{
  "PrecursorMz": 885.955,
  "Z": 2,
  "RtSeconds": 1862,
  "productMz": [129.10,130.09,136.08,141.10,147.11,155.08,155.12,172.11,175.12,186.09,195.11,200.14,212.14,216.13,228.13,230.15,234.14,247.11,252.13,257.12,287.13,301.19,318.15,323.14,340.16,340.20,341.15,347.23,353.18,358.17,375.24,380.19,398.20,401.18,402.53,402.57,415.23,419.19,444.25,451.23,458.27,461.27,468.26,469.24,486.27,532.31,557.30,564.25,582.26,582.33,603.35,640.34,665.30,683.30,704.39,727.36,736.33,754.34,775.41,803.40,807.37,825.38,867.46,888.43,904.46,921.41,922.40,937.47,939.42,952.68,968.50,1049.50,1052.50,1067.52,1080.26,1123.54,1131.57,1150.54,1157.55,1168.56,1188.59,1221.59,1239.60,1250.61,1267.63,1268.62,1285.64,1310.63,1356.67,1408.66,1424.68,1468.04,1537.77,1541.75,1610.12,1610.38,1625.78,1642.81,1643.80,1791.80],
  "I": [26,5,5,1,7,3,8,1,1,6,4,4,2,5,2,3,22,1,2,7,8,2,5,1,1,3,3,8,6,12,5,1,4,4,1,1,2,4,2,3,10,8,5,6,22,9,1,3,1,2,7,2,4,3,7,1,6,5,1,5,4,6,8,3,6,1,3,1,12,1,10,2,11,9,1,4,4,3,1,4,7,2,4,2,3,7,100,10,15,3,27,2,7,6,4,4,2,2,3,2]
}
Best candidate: KTGQAPGYTYTAANISK
P(correct): 0.99
Mods: none; Formula: C78H123N21O26; Calculated mass: 1769.8948 Da; Matched intensity: 77%; Cleavages seen: 15 of 16; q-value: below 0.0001; Measured neutral mass: 1769.895 Da; Residues the ladder does not order: G3-Q4
Interpreted peaks: {"129.10": "y1-H2O", "130.09": "y1-NH3", "136.08": "imm. Y", "147.11": "y1", "155.08": "internal PG", "186.09": "internal GQ", "200.14": "internal NI-CO", "212.14": "b2-H2O", "216.13": "y2-H2O", "228.13": "internal NI", "230.15": "b2", "234.14": "y2", "257.12": "internal GQA", "287.13": "internal TGQ", "318.15": "internal PGY", "347.23": "y3", "358.17": "internal TGQA", "398.20": "b4-NH3", "415.23": "b4", "419.19": "internal PGYT", "444.25": "y4-NH3", "458.27": "a5", "461.27": "y4", "468.26": "b5-H2O", "469.24": "b5-NH3", "486.27": "b5", "532.31": "y5", "582.26": "internal PGYTY", "603.35": "y6", "640.34": "b7", "683.30": "internal PGYTYT", "704.39": "y7", "775.41": "a8", "803.40": "b8", "867.46": "y8", "904.46": "b9", "968.50": "y9", "1049.50": "b10-H2O", "1067.52": "b10", "1131.57": "y10", "1168.56": "b11", "1188.59": "y11", "1221.59": "b12-H2O", "1239.60": "b12", "1267.63": "y12-H2O", "1268.62": "y12-NH3", "1285.64": "y12", "1310.63": "b13", "1356.67": "y13", "1424.68": "b14", "1537.77": "b15", "1541.75": "y15", "1625.78": "y16-NH3", "1642.81": "y16", "1643.80": "y16 13C"}

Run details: This one is from Schistosoma mansoni. The sample: material: esophageal fragment; time: adult, 45 days after mouse infection. Peptides were generated by digestion with trypsin.